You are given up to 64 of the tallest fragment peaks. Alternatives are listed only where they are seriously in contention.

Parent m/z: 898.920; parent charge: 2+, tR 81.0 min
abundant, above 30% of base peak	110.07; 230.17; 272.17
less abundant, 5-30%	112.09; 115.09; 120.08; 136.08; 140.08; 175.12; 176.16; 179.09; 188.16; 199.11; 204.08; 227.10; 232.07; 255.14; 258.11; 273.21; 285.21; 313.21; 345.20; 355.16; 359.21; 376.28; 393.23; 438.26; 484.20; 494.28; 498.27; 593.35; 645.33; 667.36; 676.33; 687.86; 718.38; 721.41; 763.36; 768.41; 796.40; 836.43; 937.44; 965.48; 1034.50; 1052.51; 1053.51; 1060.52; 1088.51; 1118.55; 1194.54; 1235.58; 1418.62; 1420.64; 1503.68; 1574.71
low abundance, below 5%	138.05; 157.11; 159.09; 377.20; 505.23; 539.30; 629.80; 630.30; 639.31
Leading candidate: [TMT6plex]-M[Oxidation]PEQEYEFPEPR - 0.99
Mods: a TMT 6/10/11-plex tag on the N-terminus and oxidation on M1 | Formula: C77[13C]4H118N17[15N]O26S | Theoretical neutral mass: 1795.8290 Da | Matched intensity: 47% | Protein: Anthrax toxin receptor 1 (ANTXR1, Q9H6X2) | Organism: Homo sapiens | Residues the ladder does not order: P2-E3, Q4-E5, Y6-E7, P9-E10
Peaks accounted for: 112.09 immonium R-NH3; 120.08 immonium F; 136.08 immonium Y; 157.11 y1-H2O; 175.12 y1; 230.17 intact tag; 255.14 y2-NH3; 272.17 y2; 355.16 PEQ internal; 377.20 b1; 484.20 PEQE internal; 498.27 y4; 539.30 b3-CH4SO; 645.33 y5; 667.36 b4-CH4SO; 796.40 b5-CH4SO; 937.44 y7; 1088.51 b7-CH4SO; 1194.54 y9; 1235.58 b8-CH4SO; 1420.64 y11

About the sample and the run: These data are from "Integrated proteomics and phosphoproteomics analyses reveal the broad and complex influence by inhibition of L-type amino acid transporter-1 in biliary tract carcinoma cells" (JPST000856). The sample is from Homo sapiens. Recorded for this sample: strain: KKU-100; material: biliary tract cancer cells; extract: whole proteome. The digest was prepared with trypsin. Recorded on Q Exactive.